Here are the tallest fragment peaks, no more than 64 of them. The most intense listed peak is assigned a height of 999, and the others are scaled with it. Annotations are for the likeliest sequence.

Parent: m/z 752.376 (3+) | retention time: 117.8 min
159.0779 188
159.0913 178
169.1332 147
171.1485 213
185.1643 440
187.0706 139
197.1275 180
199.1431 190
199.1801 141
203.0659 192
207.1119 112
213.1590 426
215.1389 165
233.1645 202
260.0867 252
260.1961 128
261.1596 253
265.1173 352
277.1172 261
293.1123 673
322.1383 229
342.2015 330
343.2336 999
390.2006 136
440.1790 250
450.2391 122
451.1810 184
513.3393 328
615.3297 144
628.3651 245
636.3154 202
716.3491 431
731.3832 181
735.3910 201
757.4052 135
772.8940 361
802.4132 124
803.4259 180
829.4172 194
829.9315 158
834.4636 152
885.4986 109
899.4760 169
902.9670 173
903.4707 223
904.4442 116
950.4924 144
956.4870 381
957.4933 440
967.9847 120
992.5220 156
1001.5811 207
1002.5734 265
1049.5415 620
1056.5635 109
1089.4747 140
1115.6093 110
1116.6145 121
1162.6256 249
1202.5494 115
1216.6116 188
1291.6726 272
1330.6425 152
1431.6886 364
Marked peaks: b2 = 159.0779, b3 = 322.1383, y3 = 343.2336, internal EFL = 390.2006, internal YEF = 440.1790, b4 = 451.1810, y5 = 513.3393, y6 = 628.3651, y13++ = 716.3491, y7 = 757.4052, y14++ = 772.8940, y8 = 885.4986, y16++ = 902.9670, y16++ isotope = 903.4707, y11 = 1216.6116, y12 = 1330.6425, y13 = 1431.6886
Proposed sequence: SAYEFLITNSDEKEN[Deamidated]GIPVK
Conf.: 99%
Modifications: deamidation on N15
Chemical formula: C100H155N23O36
Share of listed intensity explained: 31%
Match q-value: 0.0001
Protein match: ERAD-associated E3 ubiquitin-protein ligase HRD1 (HRD1, Q08109)
Species: Saccharomyces cerevisiae

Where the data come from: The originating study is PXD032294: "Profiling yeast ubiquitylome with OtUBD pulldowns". Origin (species): Saccharomyces cerevisiae. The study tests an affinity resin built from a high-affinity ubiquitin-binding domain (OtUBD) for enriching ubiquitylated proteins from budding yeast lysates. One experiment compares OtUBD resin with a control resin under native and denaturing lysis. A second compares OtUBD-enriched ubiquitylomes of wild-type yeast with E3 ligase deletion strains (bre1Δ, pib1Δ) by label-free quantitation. The sample: material: whole cell lysate, affinity pulldown eluate; medium: YPD; time: mid-exponential phase. Digested with trypsin. Acquisition was done on Q Exactive.